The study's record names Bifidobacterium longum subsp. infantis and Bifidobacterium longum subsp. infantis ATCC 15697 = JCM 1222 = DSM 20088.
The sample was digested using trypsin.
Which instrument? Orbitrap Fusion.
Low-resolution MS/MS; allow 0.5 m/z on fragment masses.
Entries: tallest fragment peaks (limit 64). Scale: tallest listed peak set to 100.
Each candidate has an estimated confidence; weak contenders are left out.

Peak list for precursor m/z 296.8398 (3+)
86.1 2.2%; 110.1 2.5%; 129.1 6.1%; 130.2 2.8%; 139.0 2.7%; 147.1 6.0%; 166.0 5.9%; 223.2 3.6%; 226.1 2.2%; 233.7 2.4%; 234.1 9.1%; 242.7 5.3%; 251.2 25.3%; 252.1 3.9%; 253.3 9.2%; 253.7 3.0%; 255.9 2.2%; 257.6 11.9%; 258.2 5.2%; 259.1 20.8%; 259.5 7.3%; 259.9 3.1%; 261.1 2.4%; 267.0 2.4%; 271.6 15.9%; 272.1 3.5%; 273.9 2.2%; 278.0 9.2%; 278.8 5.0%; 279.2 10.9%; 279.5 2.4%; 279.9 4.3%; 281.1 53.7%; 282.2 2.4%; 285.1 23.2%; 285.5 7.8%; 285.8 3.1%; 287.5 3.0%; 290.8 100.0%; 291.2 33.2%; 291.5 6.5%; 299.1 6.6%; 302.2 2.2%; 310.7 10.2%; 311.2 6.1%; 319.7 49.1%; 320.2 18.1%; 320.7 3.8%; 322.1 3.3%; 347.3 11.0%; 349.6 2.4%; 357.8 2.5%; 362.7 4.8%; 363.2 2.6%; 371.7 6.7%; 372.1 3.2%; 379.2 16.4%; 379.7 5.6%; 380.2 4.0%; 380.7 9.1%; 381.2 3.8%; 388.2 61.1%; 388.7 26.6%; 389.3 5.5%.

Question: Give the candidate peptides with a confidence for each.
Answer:
1) IHGPHTVK (firm)

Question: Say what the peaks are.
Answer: 110.1 immonium H, 147.1 y1, 251.2 b2, 271.6 b5++, 319.7 y6++, 347.3 y3, 388.2 y7++

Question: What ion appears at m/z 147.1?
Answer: m/z 147.1 represents y1, namely the last residue (K), charge 1+.

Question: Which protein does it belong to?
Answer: Phage shock protein C, PspC (Blon_2168, B7GN73, Bifidobacterium longum), residues 416 to 423.

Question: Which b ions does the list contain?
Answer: b2 and b5.